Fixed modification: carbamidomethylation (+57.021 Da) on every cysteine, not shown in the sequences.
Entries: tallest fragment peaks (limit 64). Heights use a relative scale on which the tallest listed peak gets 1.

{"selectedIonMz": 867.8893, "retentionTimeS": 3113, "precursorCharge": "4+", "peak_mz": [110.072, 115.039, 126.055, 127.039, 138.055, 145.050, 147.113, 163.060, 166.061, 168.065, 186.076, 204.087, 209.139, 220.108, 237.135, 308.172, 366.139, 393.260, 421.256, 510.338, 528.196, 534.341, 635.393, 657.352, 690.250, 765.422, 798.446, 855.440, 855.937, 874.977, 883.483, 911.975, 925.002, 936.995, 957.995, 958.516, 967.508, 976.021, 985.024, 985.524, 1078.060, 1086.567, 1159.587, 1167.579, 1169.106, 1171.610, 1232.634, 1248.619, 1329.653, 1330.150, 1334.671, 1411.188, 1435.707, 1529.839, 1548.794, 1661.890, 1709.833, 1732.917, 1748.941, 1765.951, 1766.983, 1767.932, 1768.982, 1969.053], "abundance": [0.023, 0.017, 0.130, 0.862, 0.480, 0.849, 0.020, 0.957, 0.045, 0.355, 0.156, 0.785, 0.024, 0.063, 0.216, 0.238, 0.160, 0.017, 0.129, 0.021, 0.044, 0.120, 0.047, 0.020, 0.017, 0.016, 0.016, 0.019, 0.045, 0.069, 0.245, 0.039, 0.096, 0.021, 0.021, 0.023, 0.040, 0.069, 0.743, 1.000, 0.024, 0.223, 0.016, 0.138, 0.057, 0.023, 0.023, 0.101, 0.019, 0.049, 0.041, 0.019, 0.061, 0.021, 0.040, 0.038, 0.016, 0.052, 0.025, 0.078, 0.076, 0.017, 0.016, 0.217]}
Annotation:
| m/z | ion |
|---|---|
| 147.113 | y1 |
| 510.338 | y4 |
| 1232.634 | y10 |
| 1529.839 | y13 |
| 765.422 | y13^2 |
| 237.135 | b2 |
| 308.172 | b3 |
| 421.256 | b4 |
| 534.341 | b5 |
| 635.393 | b6 |
| 798.446 | b7 |
| 209.139 | a2 |
| 393.260 | a4 |
| 138.055 | ox HexNAc fragment |
| 168.065 | ox HexNAc-2H2O |
| 186.076 | ox HexNAc-H2O |
| 204.087 | ox HexNAc |
| 366.139 | ox HexHexNAc |
| 528.196 | ox Hex2HexNAc |
| 883.483 | Y0^2 |
| 985.024 | Y1^2 |
| 1086.567 | Y2^2 |
| 1167.579 | Y3^2 |
| 1248.619 | Y4^2 |
| 1329.653 | Y5^2 |
| 1765.951 | Y0 |
| 1969.053 | Y1 |
| 110.072 | Imm-H |
| 985.524 | Y1^2 13C |
| 1330.150 | Y5^2 13C |
First choice: VHAILTYN(+1702.58)ETNHLIK (prob. 90%)
Modifications: an N-glycan of composition HexNAc2Hex8 on N8; Elemental formula: C144H234N24O73; Matched intensity: 59%; Species: Solanum lycopersicum

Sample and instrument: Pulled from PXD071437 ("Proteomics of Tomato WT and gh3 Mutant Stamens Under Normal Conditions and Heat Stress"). Biological source: Solanum lycopersicum. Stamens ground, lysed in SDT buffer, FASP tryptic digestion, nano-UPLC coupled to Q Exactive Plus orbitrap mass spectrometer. Sample details: strain: Micro-Tom; material: stamens from 10 mm floral buds. The protease here was trypsin.